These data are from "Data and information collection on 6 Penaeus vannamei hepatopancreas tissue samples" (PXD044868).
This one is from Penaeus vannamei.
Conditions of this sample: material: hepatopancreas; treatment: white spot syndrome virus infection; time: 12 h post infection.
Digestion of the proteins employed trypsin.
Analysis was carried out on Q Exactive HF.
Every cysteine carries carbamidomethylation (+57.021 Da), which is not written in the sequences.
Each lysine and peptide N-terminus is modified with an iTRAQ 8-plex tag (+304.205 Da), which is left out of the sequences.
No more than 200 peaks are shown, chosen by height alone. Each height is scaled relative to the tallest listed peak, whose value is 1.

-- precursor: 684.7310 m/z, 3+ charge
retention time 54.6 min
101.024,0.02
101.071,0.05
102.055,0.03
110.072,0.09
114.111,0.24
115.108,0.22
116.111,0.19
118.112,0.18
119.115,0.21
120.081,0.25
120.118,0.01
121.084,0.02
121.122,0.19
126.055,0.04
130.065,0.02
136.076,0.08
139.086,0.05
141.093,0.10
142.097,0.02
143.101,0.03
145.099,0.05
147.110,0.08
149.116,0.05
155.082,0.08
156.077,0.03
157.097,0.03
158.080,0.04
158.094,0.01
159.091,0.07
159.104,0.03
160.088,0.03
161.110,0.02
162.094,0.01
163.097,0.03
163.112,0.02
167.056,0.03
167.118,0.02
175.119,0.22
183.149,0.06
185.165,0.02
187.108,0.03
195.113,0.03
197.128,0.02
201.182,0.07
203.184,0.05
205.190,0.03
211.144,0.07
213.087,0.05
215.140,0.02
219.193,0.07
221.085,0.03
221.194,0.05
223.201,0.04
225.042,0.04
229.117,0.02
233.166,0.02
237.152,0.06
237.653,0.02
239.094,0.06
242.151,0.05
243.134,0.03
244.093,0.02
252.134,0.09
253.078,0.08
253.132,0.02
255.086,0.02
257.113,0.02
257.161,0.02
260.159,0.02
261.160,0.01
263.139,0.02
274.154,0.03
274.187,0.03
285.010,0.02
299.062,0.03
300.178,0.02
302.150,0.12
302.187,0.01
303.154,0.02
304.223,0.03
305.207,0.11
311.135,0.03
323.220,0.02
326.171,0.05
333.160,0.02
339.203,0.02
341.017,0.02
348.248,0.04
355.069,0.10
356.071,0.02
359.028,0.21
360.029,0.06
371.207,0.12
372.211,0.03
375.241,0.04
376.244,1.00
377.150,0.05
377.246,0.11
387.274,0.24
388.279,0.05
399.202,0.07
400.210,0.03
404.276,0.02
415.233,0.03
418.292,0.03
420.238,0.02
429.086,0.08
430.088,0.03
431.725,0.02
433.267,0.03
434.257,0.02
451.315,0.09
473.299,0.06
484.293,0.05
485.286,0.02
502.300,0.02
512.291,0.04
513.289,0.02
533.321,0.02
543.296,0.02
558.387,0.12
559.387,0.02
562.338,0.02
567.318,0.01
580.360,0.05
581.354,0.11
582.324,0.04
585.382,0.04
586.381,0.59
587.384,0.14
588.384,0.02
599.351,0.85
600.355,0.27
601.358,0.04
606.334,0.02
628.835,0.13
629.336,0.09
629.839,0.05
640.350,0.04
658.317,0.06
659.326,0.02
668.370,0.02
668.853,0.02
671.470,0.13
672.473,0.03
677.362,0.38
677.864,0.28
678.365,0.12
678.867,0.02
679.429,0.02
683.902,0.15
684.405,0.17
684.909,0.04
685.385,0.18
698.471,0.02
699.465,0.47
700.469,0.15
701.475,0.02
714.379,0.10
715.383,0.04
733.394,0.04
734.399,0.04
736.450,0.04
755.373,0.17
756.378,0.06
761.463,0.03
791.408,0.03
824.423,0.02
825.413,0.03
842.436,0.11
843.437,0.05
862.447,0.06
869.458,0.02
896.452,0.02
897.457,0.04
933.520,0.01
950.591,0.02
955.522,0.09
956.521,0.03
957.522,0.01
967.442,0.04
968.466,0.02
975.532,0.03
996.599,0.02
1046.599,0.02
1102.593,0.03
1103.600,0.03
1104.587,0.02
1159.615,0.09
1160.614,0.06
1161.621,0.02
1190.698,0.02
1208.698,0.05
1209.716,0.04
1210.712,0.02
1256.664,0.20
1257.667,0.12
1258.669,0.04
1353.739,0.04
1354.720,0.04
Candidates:
#1 APLLPPGFLQDPDLVR 99%
Mods: only the fixed ones; Elemental formula: C89[13C]7H154N23[15N]O25; Bonds covered: 14 of 15; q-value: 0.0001; Protein: Putative RB13-6 antigen (C7M84_005988, A0A423TG70); Protein positions: 543-558; Taxon: Penaeus vannamei; Observed mass: 2051.171 Da; Peptide ends: one end was not made by the enzyme; Stretches of unproven order: A1-P2
Peak assignments:
101.071: imm. Q
114.111: reporter ion
115.108: reporter ion
116.111: reporter ion
118.112: reporter ion
119.115: reporter ion
120.118: reporter ion
121.122: reporter ion
155.082: internal PG
158.094: y1-NH3
167.118: internal PP-CO
175.119: y1
183.149: internal PL-CO
195.113: internal PP
211.144: internal PL
213.087: internal DP
229.117: internal DL
233.166: internal FL-CO
242.151: internal LQ
244.093: internal QD
252.134: internal PPG
257.161: y2-NH3
261.160: internal FL
274.187: y2
300.178: y5²⁺
302.150: internal PGF
303.154: internal PGF isotope
326.171: internal PDL
387.274: y3
388.279: y3 isotope
399.202: internal PPGF
415.233: internal PGFL
473.299: b2
484.293: y4-H2O
502.300: y4
543.296: internal PGFLQ
558.387: a3
559.387: a3 isotope
582.324: y5-NH3
586.381: b3
587.384: b3 isotope
588.384: b3 2nd isotope
599.351: y5
600.355: y5 isotope
601.358: y5 2nd isotope
628.835: y11²⁺
629.336: y11²⁺ isotope
629.839: y11²⁺ 2nd isotope
640.350: internal PPGFLQ
658.317: internal PGFLQD
659.326: internal PGFLQD isotope
668.853: y12-NH3²⁺
677.362: y12²⁺
677.864: y12²⁺ isotope
678.365: y12²⁺ 2nd isotope
678.867: y12²⁺ 3rd isotope
699.465: b4
700.469: b4 isotope
701.475: b4 2nd isotope
714.379: y6
715.383: y6 isotope
824.423: y7-H2O
825.413: y7-NH3
842.436: y7
843.437: y7 isotope
950.591: b7
955.522: y8
956.521: y8 isotope
957.522: y8 2nd isotope
1102.593: y9
1103.600: y9 isotope
1159.615: y10
1160.614: y10 isotope
1161.621: y10 2nd isotope
1256.664: y11
1257.667: y11 isotope
1258.669: y11 2nd isotope